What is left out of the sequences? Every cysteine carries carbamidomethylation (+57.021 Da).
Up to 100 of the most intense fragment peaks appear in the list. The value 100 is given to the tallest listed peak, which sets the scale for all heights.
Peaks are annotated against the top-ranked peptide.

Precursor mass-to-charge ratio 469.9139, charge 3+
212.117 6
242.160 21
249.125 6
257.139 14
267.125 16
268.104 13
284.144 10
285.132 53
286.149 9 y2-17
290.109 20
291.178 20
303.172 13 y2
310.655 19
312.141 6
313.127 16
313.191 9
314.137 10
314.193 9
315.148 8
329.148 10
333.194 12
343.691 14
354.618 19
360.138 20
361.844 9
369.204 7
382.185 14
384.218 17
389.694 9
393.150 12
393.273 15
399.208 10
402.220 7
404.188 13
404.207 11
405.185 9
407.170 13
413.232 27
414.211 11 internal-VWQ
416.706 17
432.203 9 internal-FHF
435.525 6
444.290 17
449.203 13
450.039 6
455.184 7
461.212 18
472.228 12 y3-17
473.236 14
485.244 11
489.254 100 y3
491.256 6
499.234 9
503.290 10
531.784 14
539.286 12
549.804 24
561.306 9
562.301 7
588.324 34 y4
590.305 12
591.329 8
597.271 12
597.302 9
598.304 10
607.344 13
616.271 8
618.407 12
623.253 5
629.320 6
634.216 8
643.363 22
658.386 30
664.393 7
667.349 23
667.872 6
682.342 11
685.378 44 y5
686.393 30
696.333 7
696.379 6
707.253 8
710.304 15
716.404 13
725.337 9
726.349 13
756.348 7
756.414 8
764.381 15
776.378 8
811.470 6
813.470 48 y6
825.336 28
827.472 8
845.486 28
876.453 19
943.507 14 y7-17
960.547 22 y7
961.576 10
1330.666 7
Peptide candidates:
1) YFHFKPVWQR - 99%
Chemical formula: C71H94N18O13 | Calculated mass: 1406.7248 Da | Bond coverage: 6 of 9 | Protein: Metalloprotease MmpA (mmpA, Q9A710) | Position in protein: 106-115 | Observed mass: 1406.720 Da | Order not shown by the fragments: Y1-H3, Q9-R10

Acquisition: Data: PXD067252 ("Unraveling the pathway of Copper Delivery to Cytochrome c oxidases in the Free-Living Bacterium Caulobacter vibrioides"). The sample material stems from Caulobacter vibrioides NA1000. The proteins were cleaved with trypsin. The peptides were measured on timsTOF Pro.